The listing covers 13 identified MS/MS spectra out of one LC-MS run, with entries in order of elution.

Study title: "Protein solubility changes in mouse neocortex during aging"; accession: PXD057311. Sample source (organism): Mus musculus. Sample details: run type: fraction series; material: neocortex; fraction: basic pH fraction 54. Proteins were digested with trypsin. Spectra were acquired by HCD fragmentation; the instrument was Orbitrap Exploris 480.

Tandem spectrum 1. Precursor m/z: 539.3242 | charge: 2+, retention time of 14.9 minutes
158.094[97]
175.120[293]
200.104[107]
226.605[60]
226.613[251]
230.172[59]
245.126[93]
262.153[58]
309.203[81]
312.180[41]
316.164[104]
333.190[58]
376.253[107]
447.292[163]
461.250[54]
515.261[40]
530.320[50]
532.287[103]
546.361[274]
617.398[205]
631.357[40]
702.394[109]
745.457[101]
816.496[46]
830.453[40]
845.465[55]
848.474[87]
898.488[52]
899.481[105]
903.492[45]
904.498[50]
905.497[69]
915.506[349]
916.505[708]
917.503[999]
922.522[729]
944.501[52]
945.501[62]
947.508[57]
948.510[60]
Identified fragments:
175.12 y1
262.15 y2
333.19 y3
461.25 y4
532.29 y5
631.36 y6
702.39 y7
376.25 b1
447.29 b2
546.36 b3
617.40 b4
745.46 b5
816.50 b6
158.09 y1-NH3
245.13 y2-NH3
316.16 y3-NH3
515.26 y5-NH3
530.32 prec-H2O 2+
Plausible peptides:
1) (tmtpro)-AAVAQASR, high
Monoisotopic mass: 1076.6263 Da | Intensity explained: 33% | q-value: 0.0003

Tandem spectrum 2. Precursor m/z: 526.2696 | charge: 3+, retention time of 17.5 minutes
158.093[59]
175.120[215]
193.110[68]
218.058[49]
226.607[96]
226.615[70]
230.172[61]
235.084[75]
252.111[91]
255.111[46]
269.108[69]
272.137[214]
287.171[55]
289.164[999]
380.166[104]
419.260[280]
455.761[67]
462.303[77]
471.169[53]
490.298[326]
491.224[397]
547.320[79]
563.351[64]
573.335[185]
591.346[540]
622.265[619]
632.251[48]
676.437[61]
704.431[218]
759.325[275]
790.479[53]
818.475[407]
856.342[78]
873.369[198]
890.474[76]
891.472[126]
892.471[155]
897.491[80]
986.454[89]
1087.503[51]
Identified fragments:
175.12 y1
289.16 y2
491.22 y4
622.27 y5
759.33 y6
380.17 y6 2+
873.37 y7
986.45 y8
1087.50 y9
419.26 b1
490.30 b2
591.35 b3
704.43 b4
818.48 b5
158.09 y1-NH3
272.14 y2-NH3
856.34 y7-NH3
573.34 b3-H2O
462.30 a2
563.35 a3
676.44 a4
790.48 a5
252.11 NH internal
269.11 HM internal
471.17 HMSD internal
Plausible peptides:
1) (tmtpro)-NATLNHMSDNR, high
Monoisotopic mass: 1575.7748 Da | Intensity explained: 83% | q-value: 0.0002

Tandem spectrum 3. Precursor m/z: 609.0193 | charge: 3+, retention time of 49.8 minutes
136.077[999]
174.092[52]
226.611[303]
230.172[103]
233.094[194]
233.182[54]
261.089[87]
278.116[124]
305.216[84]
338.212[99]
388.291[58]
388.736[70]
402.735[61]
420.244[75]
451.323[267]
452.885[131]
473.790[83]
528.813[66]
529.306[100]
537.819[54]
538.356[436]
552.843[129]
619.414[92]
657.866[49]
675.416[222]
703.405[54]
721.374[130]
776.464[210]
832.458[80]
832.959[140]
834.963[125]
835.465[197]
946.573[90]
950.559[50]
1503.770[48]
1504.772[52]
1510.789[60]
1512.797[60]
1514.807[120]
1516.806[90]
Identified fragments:
451.32 y1
619.41 y3
552.84 y7 2+
703.41 y10 2+
420.24 b1
721.37 b4
305.22 cleaved tag
Plausible peptides:
1) (tmtpro)-DVSDERLSPAK(tmtpro), fairly high
Monoisotopic mass: 1824.0238 Da | Intensity explained: 15% | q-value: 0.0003

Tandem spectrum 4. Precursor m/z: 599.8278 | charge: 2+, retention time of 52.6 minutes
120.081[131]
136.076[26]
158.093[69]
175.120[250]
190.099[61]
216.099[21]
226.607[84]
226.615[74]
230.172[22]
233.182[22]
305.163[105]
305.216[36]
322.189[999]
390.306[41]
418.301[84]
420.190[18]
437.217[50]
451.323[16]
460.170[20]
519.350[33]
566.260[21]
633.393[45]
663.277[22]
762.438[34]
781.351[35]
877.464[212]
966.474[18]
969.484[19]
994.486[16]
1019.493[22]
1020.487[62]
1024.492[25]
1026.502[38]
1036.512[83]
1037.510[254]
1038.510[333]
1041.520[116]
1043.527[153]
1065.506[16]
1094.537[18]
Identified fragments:
175.12 y1
322.19 y2
437.22 y3
566.26 y4
781.35 y6
418.30 b1
519.35 b2
633.39 b3
762.44 b4
877.46 b5
158.09 y1-NH3
305.16 y2-NH3
420.19 y3-NH3
663.28 y5-NH3
390.31 a1
216.10 TN internal
460.17 TNED internal
120.08 imm F
305.22 cleaved tag
Plausible peptides:
1) (tmtpro)-LTNEDFR, high
Monoisotopic mass: 1197.6314 Da | Intensity explained: 60% | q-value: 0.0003

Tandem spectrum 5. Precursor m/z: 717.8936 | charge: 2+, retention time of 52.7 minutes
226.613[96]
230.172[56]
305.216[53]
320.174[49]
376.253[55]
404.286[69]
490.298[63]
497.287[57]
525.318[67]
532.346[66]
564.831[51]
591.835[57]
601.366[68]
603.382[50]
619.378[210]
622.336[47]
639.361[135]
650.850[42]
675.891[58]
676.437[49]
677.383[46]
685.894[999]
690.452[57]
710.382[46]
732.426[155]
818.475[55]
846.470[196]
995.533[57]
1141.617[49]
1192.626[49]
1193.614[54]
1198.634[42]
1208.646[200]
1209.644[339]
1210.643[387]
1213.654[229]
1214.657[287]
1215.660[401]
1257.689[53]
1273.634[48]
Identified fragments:
376.25 b1
490.30 b2
603.38 b3
732.43 b4
846.47 b5
525.32 y5-CH4SO
639.36 y6-CH4SO
995.53 y9-CH4SO
818.48 a5
685.89 prec-CH4SO 2+
305.22 cleaved tag
Plausible peptides:
1) (tmtpro)-ANLENPM(ox)RLG, fairly high
Monoisotopic mass: 1433.7621 Da | Intensity explained: 37% | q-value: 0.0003

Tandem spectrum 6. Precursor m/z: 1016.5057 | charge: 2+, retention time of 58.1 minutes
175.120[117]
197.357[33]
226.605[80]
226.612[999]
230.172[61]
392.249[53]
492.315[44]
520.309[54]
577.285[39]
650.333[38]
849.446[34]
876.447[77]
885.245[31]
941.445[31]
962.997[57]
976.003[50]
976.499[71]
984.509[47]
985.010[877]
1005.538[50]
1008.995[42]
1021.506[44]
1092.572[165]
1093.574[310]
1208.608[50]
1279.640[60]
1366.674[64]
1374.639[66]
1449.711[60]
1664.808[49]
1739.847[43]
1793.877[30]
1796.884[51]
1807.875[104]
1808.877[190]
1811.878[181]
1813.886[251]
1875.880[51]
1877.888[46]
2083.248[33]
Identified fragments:
175.12 y1
849.45 y8
1005.54 y10
1092.57 y11
392.25 b1
520.31 b2
876.45 b6-CH4SO
492.32 a2
984.51 prec-CH4SO 2+
Plausible peptides:
1) (tmtpro)-SQM(ox)SADSGVSLTSASQR, fairly high
Monoisotopic mass: 2030.9863 Da | Intensity explained: 14% | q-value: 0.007

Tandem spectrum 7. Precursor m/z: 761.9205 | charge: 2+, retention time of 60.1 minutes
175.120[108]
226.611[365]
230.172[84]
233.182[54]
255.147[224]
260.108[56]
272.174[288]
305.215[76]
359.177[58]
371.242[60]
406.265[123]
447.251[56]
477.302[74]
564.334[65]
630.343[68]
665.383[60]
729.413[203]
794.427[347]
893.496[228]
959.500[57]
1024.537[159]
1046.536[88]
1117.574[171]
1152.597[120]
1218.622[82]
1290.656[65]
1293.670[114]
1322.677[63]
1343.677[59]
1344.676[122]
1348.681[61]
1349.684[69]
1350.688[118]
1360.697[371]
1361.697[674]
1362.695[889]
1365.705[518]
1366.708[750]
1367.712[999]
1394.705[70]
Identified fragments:
175.12 y1
272.17 y2
371.24 y3
630.34 y5
729.41 y6
959.50 y8
1046.54 y9
1117.57 y10
406.27 b1
477.30 b2
564.33 b3
665.38 b4
794.43 b5
893.50 b6
1024.54 b7
1152.60 b8
255.15 y2-NH3
359.18 VMQ internal
305.22 cleaved tag
Plausible peptides:
1) (tmtpro)-TASTEVMQVPR, high
Monoisotopic mass: 1521.8146 Da | Intensity explained: 31% | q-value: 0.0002

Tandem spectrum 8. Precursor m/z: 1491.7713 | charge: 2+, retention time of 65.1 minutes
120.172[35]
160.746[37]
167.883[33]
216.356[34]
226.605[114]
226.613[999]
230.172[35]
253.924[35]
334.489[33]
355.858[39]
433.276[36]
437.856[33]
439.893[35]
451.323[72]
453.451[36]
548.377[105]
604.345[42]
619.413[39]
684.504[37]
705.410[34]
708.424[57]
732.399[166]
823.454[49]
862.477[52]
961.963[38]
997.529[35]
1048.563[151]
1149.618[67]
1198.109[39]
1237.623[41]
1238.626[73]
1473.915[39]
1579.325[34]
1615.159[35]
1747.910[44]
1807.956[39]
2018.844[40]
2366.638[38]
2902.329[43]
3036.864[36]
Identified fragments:
451.32 y1
708.42 y3
823.45 y4
1048.56 y6
1149.62 y7
433.28 b1
604.35 b4
732.40 b5
1237.62 b10
Plausible peptides:
1) (tmtpro)-QGGGQPSSFSPGQSQVTPQDQEK(tmtpro), fairly high
Monoisotopic mass: 2981.4976 Da | Intensity explained: 23% | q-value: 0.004

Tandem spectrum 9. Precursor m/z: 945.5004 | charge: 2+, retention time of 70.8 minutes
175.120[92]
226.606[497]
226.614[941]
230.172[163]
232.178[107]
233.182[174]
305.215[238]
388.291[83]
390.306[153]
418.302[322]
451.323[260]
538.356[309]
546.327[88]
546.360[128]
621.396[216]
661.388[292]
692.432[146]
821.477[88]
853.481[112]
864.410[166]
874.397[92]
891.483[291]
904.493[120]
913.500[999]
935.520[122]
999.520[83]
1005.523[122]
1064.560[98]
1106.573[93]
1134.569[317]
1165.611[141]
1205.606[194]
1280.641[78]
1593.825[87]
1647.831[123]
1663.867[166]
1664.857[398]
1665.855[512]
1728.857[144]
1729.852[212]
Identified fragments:
451.32 y1
538.36 y2
999.52 y6
418.30 b1
546.36 b2
661.39 b3
891.48 b5
1005.52 b6
1134.57 b7
1205.61 b8
621.40 y3-CH4SO
692.43 y4-CH4SO
821.48 y5-CH4SO
935.52 y6-CH4SO
1064.56 y7-CH4SO
1165.61 y8-CH4SO
1280.64 y9-CH4SO
390.31 a1
1106.57 a7
913.50 prec-CH4SO 2+
305.22 cleaved tag
Plausible peptides:
1) (tmtpro)-LQDTENEAM(ox)SK(tmtpro), high
Monoisotopic mass: 1888.9697 Da | Intensity explained: 52% | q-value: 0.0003

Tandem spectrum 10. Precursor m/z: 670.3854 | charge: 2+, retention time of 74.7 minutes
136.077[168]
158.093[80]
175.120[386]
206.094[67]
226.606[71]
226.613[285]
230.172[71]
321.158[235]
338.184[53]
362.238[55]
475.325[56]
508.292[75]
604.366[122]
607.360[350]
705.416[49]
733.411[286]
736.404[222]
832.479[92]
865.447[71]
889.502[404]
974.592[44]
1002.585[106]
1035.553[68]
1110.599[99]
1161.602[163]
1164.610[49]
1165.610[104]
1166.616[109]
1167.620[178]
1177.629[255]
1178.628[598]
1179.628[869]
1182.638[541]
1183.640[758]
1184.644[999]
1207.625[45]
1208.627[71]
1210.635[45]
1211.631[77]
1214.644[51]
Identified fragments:
175.12 y1
338.18 y2
508.29 y4
607.36 y5
736.40 y6
865.45 y7
362.24 b1
475.33 b2
604.37 b3
733.41 b4
832.48 b5
889.50 b6
1002.59 b7
158.09 y1-NH3
321.16 y2-NH3
705.42 a4
974.59 a7
136.08 imm Y
Plausible peptides:
1) (tmtpro)-GIEEVGIYR, high
Monoisotopic mass: 1338.7468 Da | Intensity explained: 34% | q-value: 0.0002

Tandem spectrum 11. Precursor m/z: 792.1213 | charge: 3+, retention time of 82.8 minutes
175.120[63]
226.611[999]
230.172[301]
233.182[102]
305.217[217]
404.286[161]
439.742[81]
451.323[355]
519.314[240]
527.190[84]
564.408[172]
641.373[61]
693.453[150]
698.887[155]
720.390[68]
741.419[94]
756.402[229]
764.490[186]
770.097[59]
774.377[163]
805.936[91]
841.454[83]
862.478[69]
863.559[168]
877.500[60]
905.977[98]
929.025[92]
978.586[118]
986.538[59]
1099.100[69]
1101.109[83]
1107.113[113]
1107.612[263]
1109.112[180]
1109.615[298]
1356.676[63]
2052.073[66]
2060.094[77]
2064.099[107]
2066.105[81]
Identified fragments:
451.32 y1
564.41 y2
693.45 y3
764.49 y4
863.56 y5
978.59 y6
404.29 b1
519.31 b2
720.39 b4
641.37 b6 2+
698.89 b7 2+
756.40 b8 2+
805.94 b9 2+
841.45 b10 2+
905.98 b11 2+
305.22 cleaved tag
Plausible peptides:
1) (tmtpro)-VDSNK(tmtpro)EDDVAELK(tmtpro), high
Monoisotopic mass: 2373.3209 Da | Intensity explained: 41% | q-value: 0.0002

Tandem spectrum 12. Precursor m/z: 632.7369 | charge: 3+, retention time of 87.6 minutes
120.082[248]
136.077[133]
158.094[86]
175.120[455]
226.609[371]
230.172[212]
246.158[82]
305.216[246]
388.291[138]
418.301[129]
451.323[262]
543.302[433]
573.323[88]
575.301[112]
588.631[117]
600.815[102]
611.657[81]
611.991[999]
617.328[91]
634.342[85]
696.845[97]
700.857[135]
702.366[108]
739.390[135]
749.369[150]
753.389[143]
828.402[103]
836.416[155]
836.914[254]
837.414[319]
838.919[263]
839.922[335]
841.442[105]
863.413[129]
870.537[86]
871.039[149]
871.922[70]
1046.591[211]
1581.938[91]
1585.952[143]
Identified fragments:
451.32 y1
1046.59 y6
418.30 b1
120.08 imm F
136.08 imm Y
305.22 cleaved tag
Plausible peptides:
1) (tmtpro)-LK(tmtpro)PFTSYK(tmtpro), fairly high
Monoisotopic mass: 1895.1702 Da | Intensity explained: 16% | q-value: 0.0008

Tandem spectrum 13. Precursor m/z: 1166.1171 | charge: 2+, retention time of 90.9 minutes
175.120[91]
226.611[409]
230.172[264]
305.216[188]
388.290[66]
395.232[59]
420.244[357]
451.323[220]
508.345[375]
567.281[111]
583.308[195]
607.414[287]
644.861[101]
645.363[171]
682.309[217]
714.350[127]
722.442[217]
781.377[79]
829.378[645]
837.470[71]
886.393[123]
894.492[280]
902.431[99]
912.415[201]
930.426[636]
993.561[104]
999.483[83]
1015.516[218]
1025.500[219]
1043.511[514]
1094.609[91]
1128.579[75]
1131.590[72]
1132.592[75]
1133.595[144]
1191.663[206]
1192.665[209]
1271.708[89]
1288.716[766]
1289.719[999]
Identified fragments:
451.32 y1
508.35 y2
607.41 y3
722.44 y4
837.47 y5
894.49 y6
993.56 y7
1094.61 y8
1191.66 y9
1288.72 y10
644.86 y10 2+
420.24 b1
583.31 b2
714.35 b3
829.38 b4
930.43 b5
1043.51 b6
912.42 b5-H2O
1025.50 b6-H2O
902.43 a5
1015.52 a6
395.23 PPTV internal
567.28 PPTVGD internal
305.22 cleaved tag
1192.67 y9 13C
1289.72 y10 13C
Plausible peptides:
1) (tmtpro)-DYMDTLPPTVGDDVGK(tmtpro), high
Monoisotopic mass: 2330.1961 Da | Intensity explained: 79% | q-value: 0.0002